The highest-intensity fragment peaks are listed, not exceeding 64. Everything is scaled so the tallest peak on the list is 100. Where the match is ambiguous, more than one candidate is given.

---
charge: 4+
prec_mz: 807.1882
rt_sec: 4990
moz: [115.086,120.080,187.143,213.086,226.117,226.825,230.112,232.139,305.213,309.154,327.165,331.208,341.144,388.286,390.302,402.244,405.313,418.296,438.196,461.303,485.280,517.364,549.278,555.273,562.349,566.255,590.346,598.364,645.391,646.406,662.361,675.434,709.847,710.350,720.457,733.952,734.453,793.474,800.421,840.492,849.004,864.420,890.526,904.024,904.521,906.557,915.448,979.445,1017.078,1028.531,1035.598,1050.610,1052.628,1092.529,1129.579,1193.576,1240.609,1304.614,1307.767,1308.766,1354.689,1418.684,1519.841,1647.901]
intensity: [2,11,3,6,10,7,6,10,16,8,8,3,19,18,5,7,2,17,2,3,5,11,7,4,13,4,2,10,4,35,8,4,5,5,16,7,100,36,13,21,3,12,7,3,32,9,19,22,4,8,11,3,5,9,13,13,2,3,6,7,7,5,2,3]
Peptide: (+304.21)-IVEFIEK(+304.21)PDQPQTLDSDIM(+15.99)AVGR
Posterior probability: 65%
Competing matches: (+304.21)-IVEFIEK(+304.21)PDQPQTLDSDLM(+15.99)AVGR (35%)
The I/L forms fit the peaks equally well.
Observed mass: 3224.724 Da
Fragment annotation, taking the likeliest candidate:
m/z 120.080: F immonium
m/z 213.086: int(PD)
m/z 226.117: int(QP)
m/z 230.112: int(QT)
m/z 232.139: y2
m/z 305.213: intact tag
m/z 309.154: int(PQT-H2O)
m/z 327.165: int(PQT)
m/z 331.208: y3
m/z 341.144: int(PDQ)
m/z 390.302: a1
m/z 402.244: y4
m/z 418.296: b1
m/z 438.196: int(PDQP)
m/z 485.280: y5-CH4SO
m/z 517.364: b2
m/z 549.278: y5
m/z 555.273: int(PQTLD)
m/z 562.349: int(EK(+304.21))
m/z 566.255: int(PDQPQ)
m/z 598.364: y6-CH4SO
m/z 646.406: b3
m/z 662.361: y6
m/z 675.434: int(IEK(+304.21))
m/z 709.847: y13++
m/z 710.350: y13++ M+1
m/z 734.453: b7++
m/z 793.474: b4
m/z 800.421: y8-CH4SO
m/z 840.492: b9++
m/z 864.420: y8
m/z 904.521: b10++
m/z 906.557: b5
m/z 915.448: y9-CH4SO
m/z 979.445: y9
m/z 1017.078: b12++
m/z 1028.531: y10-CH4SO
m/z 1035.598: b6
m/z 1092.529: y10
m/z 1129.579: y11-CH4SO
m/z 1193.576: y11
m/z 1304.614: y12-NH3
m/z 1354.689: y13-CH4SO
m/z 1418.684: y13

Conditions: The proteins had been digested by trypsin. The spectra were recorded on Orbitrap Fusion Lumos.